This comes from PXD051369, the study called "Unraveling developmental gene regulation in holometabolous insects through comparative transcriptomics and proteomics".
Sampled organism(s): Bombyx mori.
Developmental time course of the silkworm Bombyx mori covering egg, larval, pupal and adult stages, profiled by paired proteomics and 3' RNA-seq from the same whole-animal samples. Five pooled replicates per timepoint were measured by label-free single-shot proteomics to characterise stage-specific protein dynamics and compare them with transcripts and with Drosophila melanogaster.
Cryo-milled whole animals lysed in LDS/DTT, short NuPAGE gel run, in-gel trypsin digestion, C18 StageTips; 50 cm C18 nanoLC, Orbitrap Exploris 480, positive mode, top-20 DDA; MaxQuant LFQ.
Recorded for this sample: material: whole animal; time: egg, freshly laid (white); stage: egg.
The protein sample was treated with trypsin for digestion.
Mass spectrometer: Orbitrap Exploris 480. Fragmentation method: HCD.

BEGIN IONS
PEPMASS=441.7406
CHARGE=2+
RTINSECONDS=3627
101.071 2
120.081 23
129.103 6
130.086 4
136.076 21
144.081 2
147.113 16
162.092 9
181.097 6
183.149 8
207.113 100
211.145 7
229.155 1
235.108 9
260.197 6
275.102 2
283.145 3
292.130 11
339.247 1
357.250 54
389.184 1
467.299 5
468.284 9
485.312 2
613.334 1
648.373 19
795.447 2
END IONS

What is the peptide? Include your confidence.
SFYQPLK (confident)

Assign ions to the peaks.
[(147.113, "y1"), (260.197, "y2"), (357.250, "y3"), (485.312, "y4"), (648.373, "y5"), (795.447, "y6"), (235.108, "b2"), (129.103, "y1-H2O"), (130.086, "y1-NH3"), (467.299, "y4-H2O"), (468.284, "y4-NH3"), (207.113, "a2"), (183.149, "int(PL-CO)"), (211.145, "int(PL)"), (292.130, "int(YQ)"), (389.184, "int(YQP)"), (101.071, "immonium Q"), (120.081, "immonium F"), (136.076, "immonium Y")]

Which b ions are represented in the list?
b2.

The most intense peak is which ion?
mz=207.113; ion=a2; description=the first 2 residues (SF), charge 1+, minus CO

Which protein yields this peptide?
Vitellogenin (VG, Q27309), residues 1427 to 1433 (not unique: other genes encoding it, 1).